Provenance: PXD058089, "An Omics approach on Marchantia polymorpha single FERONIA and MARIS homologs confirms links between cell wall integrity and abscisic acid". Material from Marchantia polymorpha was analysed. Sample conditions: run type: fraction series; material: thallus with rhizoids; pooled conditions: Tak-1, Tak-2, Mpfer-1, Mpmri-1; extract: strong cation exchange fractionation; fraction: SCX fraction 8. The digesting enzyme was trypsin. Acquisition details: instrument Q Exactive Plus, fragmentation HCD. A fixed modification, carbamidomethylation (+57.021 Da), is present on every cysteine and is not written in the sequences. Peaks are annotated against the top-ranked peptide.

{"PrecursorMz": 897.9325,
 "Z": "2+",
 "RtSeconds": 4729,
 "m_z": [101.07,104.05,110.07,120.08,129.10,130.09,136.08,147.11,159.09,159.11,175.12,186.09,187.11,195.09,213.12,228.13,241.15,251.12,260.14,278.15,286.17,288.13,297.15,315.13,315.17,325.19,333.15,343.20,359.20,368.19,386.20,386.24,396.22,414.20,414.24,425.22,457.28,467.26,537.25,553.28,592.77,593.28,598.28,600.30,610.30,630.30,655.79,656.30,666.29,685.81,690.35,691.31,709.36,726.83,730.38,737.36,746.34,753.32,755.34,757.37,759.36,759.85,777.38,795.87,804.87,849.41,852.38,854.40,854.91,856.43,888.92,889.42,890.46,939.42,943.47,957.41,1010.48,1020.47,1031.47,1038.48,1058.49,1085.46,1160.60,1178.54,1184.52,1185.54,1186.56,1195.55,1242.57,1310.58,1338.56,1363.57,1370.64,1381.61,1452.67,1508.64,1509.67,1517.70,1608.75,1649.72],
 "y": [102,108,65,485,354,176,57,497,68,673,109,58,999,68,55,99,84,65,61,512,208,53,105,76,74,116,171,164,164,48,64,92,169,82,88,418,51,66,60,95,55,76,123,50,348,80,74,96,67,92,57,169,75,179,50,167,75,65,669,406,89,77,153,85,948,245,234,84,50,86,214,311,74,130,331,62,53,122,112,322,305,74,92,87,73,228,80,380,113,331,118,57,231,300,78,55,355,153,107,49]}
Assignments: immonium Q = 101.07; immonium M = 104.05; immonium H = 110.07; immonium F = 120.08; y1-18 = 129.10; y1-17 = 130.09; y1 = 147.11; a2 = 159.11; internal-GQ = 186.09; b2 = 187.11; internal-VGA = 228.13; y2-18 = 260.14; y2 = 278.15; b3 = 286.17; internal-GAAD = 315.13; b4-18 = 325.19; internal-FGQ = 333.15; b4 = 343.20; b5-18 = 396.22; y3 = 425.22; b6-18 = 467.26; y4 = 553.28; b12^2+ = 593.28; y10^2+ = 598.28; b7 = 600.30; y5 = 610.30; y11^2+ = 655.79; y11^2+ iso1 = 656.30; b14^2+ = 685.81; y12^2+ = 691.31; a8 = 709.36; y13^2+ = 726.83; b8 = 737.36; y14-18^2+ = 746.34; y14^2+ = 755.34; y6 = 757.37; b15^2+ = 759.36; y15-18^2+ = 795.87; y15^2+ = 804.87; b9 = 852.38; y7 = 856.43; precursor-18^2+ = 888.92; precursor-17^2+ = 889.42; b10 = 939.42; y8 = 943.47; b11-18 = 1020.47; b11 = 1038.48; y9 = 1058.49; y10-17 = 1178.54; b12 = 1185.54; y10 = 1195.55; b13 = 1242.57; y11 = 1310.58; b14 = 1370.64; y12 = 1381.61; y14 = 1509.67; b15 = 1517.70; y15 = 1608.75
Peptide call: SVVGAADHDSVFGQFMK (90%)
Chemical formula: C79H119N21O25S | Precursor mass error: +5.4 ppm | Matched intensity: 80% | Bonds covered: 15 of 16 | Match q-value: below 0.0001 | Neutral mass: 1793.850 Da | Residues whose order the peaks leave open: S1-V2